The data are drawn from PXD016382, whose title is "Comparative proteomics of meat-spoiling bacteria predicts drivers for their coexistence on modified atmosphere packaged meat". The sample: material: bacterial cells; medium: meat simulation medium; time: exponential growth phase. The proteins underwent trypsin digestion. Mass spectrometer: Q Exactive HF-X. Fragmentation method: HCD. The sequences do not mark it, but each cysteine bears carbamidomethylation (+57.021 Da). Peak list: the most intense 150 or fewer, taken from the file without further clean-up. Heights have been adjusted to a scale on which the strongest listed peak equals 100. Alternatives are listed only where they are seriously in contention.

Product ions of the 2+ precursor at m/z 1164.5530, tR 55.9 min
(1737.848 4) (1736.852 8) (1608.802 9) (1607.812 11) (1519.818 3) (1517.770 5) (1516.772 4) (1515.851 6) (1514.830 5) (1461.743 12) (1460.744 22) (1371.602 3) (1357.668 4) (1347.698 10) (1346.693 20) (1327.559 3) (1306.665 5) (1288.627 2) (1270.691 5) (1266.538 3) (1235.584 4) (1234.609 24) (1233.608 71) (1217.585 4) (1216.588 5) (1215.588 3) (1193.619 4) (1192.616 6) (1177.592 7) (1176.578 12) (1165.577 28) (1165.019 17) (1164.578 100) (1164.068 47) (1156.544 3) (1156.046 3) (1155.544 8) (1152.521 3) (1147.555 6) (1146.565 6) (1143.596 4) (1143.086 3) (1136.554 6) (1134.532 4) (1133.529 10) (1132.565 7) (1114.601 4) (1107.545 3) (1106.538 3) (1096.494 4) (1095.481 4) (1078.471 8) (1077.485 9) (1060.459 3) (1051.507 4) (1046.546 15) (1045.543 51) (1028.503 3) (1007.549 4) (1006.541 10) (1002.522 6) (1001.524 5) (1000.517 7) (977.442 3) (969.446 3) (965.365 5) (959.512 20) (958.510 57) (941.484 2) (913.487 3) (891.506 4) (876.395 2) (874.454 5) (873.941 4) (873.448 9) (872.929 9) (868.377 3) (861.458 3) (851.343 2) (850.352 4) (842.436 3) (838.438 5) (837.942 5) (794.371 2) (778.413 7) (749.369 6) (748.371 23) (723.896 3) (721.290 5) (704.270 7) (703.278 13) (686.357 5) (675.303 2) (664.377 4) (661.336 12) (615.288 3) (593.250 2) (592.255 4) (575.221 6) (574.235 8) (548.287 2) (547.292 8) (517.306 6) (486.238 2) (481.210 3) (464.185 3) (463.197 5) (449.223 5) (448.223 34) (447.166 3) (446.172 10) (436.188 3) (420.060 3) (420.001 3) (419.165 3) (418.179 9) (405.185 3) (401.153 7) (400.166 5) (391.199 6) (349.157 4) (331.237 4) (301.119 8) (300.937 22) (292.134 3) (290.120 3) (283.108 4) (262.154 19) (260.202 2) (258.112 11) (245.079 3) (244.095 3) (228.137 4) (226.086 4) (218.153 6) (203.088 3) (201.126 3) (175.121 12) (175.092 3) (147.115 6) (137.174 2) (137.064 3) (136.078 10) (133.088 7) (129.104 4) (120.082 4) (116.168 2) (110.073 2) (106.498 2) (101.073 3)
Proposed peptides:
1. ENGYQEFNLGMSPLSNVGESR: very high, 99%
Modified residues: none | Chemical formula: C98H150N28O36S | Precursor mass error: +18.3 ppm | Intensity explained: 54% | Bonds covered: 19 of 20 | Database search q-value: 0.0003 | Protein: Putative phosphatidylglycerol lysyltransferase (BTBSAS_260009, A0A1D2JS79) | Protein's organism: Brochothrix thermosphacta | Residues the ladder does not order: E1-N2
Identified fragments: 101.073 (immonium Q); 120.082 (immonium F); 136.078 (immonium Y); 175.121 (y1); 201.126 (int(LS)); 226.086 (b2-H2O); 228.137 (int(NL)); 244.095 (b2); 258.112 (int(QE)); 262.154 (y2); 283.108 (b3-H2O); 292.134 (int(YQ)); 301.119 (b3); 349.157 (int(GYQ)); 391.199 (y3); 405.185 (int(QEF)); 436.188 (a4); 446.172 (b4-H2O); 448.223 (y4); 449.223 (y4 13C); 463.197 (int(NGYQ)); 464.185 (b4); 547.292 (y5); 574.235 (b5-H2O); 575.221 (b5-NH3); 661.336 (y6); 703.278 (b6-H2O); 704.270 (b6-NH3); 721.290 (b6); 748.371 (y7); 749.369 (y7 13C); 850.352 (b7-H2O); 861.458 (y8); 941.484 (y9-NH3); 958.510 (y9); 959.512 (y9 13C); 1045.543 (y10); 1046.546 (y10 13C); 1077.485 (b9-H2O); 1078.471 (b9-NH3); 1095.481 (b9); 1096.494 (b9 13C); 1152.521 (b10); 1155.544 (precursor-H2O++); 1156.046 (precursor-H2O++ 13C); 1156.544 (precursor-H2O++ 13C2); 1176.578 (y11); 1215.588 (y12-H2O); 1216.588 (y12-NH3); 1217.585 (y12-NH3 13C); 1233.608 (y12); 1234.609 (y12 13C); 1266.538 (b11-NH3); 1346.693 (y13); 1347.698 (y13 13C); 1460.744 (y14); 1461.743 (y14 13C); 1607.812 (y15); 1608.802 (y15 13C); 1736.852 (y16); 1737.848 (y16 13C)